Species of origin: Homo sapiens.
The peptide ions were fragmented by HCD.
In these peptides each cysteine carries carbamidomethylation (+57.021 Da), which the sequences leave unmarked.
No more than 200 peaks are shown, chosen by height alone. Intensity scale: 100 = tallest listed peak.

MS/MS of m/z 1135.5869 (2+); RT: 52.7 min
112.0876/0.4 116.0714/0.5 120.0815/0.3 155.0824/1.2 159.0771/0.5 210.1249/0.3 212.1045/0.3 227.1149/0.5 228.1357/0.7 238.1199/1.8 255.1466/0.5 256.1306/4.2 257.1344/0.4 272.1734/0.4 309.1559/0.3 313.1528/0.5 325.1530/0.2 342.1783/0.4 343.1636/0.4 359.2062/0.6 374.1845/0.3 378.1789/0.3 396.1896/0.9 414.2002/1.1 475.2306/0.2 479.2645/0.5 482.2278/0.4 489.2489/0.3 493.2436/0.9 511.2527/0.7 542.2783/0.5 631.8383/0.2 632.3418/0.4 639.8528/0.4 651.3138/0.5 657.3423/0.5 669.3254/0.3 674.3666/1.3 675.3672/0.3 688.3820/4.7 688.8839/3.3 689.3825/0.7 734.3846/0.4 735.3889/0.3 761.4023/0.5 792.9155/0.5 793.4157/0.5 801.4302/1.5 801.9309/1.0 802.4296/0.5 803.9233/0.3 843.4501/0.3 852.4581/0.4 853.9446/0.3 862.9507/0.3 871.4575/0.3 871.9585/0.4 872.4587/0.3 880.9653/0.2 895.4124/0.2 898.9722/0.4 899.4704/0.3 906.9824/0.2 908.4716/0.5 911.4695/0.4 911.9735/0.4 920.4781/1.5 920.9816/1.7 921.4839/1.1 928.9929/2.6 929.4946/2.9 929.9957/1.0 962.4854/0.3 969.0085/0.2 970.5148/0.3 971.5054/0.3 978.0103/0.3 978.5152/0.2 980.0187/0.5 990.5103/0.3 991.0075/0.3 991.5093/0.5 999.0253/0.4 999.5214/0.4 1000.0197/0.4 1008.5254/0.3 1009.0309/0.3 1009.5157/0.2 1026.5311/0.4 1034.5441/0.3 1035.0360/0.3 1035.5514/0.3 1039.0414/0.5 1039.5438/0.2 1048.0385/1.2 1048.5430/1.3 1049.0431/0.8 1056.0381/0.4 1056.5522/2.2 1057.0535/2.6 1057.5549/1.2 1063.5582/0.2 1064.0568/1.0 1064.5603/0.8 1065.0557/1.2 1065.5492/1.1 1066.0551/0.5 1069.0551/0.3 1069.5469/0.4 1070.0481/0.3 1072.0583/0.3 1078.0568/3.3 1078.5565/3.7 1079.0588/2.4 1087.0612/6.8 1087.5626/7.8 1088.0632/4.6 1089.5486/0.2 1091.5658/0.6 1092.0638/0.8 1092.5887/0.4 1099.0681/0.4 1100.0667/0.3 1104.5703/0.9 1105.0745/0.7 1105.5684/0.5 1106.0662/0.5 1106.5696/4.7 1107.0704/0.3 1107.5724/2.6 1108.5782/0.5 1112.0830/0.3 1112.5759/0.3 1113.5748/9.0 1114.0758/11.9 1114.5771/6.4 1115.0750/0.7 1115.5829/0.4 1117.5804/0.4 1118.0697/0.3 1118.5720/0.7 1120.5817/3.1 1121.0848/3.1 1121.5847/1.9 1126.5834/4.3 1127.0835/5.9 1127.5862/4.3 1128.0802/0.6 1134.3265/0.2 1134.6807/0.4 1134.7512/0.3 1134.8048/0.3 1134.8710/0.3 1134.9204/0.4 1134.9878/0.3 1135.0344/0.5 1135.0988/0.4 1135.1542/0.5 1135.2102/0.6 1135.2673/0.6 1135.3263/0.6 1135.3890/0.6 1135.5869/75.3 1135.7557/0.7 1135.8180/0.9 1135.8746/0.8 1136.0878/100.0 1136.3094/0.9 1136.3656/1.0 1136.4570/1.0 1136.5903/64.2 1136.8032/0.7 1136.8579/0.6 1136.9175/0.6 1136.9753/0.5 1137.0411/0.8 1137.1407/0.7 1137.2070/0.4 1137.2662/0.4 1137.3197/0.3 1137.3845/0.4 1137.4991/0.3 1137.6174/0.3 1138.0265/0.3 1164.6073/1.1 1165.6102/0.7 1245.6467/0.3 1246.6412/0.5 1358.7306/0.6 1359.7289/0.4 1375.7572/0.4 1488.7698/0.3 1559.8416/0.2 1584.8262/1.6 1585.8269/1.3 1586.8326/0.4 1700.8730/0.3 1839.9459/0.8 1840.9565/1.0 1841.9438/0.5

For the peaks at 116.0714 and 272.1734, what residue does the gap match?
The interval measures 156.1020 and matches arginine (R), residue mass 156.1011.

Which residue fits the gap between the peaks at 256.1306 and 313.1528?
A gap of 57.0222 fits glycine (G), residue mass 57.0215.

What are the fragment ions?
y1 at 116.0714; y2 at 272.1734; y3 at 359.2062; y6 at 674.3666; y7 at 761.4023; y8 at 908.4716; y9 at 1009.5157; y10 at 1106.5696; y11++ at 631.8383; y12 at 1375.7572; y12++ at 688.3820; y14++ at 801.4302; y17++ at 928.9929; y20++ at 1056.5522; b2 at 159.0771; b3 at 256.1306; b4 at 313.1528; b5 at 414.2002; b6 at 511.2527; b8 at 669.3254; b12 at 1164.6073; b21++ at 1078.0568; y2-NH3 at 255.1466; y3-NH3 at 342.1783; y4-NH3 at 489.2489; y6-NH3 at 657.3423; y9-H2O at 991.5093; y10-NH3 at 1089.5486; y11-NH3 at 1245.6467; y12-NH3 at 1358.7306; y14-NH3 at 1584.8262; y14-NH3++ at 792.9155; y16-H2O++ at 871.4575; y16-NH3++ at 871.9585; y17-NH3 at 1839.9459; y17-NH3++ at 920.4781; y18-H2O++ at 970.5148; y19-H2O++ at 999.0253; y20-NH3++ at 1048.0385; y21-NH3++ at 1091.5658; b3-H2O at 238.1199; b5-H2O at 396.1896; b6-H2O at 493.2436; b8-H2O at 651.3138; b21-H2O++ at 1069.0551; b21-NH3++ at 1069.5469; a3 at 228.1357; p-H2O++ at 1126.5834; p++ at 1135.5869; int. PG at 155.0824; int. SPGT at 343.1636; int. PGTPE at 482.2278; immonium R-NH3 at 112.0876; immonium F at 120.0815; b3 isotope at 257.1344; y11++ isotope at 632.3418; y6 isotope at 675.3672; y12++ isotope at 688.8839; y12++ 2nd isotope at 689.3825; y14-NH3++ isotope at 793.4157; y14++ isotope at 801.9309; y14++ 2nd isotope at 802.4296; y16-NH3++ isotope at 872.4587; y17-NH3++ isotope at 920.9816; y17-NH3++ 2nd isotope at 921.4839; y17++ isotope at 929.4946; y17++ 2nd isotope at 929.9957; y19-H2O++ isotope at 999.5214; y19-H2O++ 2nd isotope at 1000.0197; y20-NH3++ isotope at 1048.5430; y20-NH3++ 2nd isotope at 1049.0431; y20++ isotope at 1057.0535; y20++ 2nd isotope at 1057.5549; b21-NH3++ isotope at 1070.0481; b21++ isotope at 1078.5565; b21++ 2nd isotope at 1079.0588; y21-NH3++ isotope at 1092.0638; y10 isotope at 1107.5724; y10 2nd isotope at 1108.5782; p-H2O++ isotope at 1127.0835; p-H2O++ 2nd isotope at 1127.5862; p-H2O++ 3rd isotope at 1128.0802; b12 isotope at 1165.6102; y12-NH3 isotope at 1359.7289; y14-NH3 isotope at 1585.8269; y14-NH3 2nd isotope at 1586.8326; y17-NH3 isotope at 1840.9565

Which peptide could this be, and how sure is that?
ASPGTPGTPELRPTFSPAFSRP, 99%

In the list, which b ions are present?
b2, b3, b4, b5, b6, b8, b12 and b21.

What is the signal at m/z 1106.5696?
Peak m/z 1106.5696 -> y10: the last 10 residues (PTFSPAFSRP), charge 1+.

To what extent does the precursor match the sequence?
m/z (calc) = 1135.5818; error = +4.5 ppm.

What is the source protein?
LIM domain-binding protein 3 (LDB3, O75112), residues 128 to 149.